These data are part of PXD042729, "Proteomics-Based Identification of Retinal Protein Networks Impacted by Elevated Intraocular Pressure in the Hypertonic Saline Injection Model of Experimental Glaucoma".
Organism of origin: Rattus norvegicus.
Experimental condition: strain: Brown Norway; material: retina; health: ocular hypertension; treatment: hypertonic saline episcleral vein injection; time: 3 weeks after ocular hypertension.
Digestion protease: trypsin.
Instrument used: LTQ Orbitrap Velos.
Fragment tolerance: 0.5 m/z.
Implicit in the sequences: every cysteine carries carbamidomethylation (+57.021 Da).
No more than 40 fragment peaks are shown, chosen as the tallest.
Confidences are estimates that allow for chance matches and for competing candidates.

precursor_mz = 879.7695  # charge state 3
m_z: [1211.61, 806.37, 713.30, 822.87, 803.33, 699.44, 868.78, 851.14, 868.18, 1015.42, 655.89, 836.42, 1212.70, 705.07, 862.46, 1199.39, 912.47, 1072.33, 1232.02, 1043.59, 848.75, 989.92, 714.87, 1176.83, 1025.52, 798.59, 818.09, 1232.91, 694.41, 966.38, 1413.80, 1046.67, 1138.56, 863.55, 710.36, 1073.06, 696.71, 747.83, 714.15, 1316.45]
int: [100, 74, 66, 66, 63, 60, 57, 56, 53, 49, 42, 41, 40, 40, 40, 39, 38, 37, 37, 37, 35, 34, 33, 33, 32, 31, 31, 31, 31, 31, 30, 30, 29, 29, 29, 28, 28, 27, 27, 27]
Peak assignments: 1211.61 y9 | 806.37 b13++ | 713.30 b12++ | 822.87 y19+++ | 1015.42 y16++ | 655.89 y10++ | 836.42 y13++ | 1212.70 y9 M+1 | 912.47 y7 | 1072.33 y17++ | 1232.02 b20++ | 1025.52 y8 | 798.59 y6
Best hit: GIWHNDNKTFLVWINEEDHLR at M+1
Confidence in the match: long shot
Could also be: GIWHNDN[Deamidated]KTFLVWINEEDHLR - long shot; GIWHN[Deamidated]DNKTFLVWINEEDHLR - long shot
Neutral mass: 2636.287 Da (M+1 peak)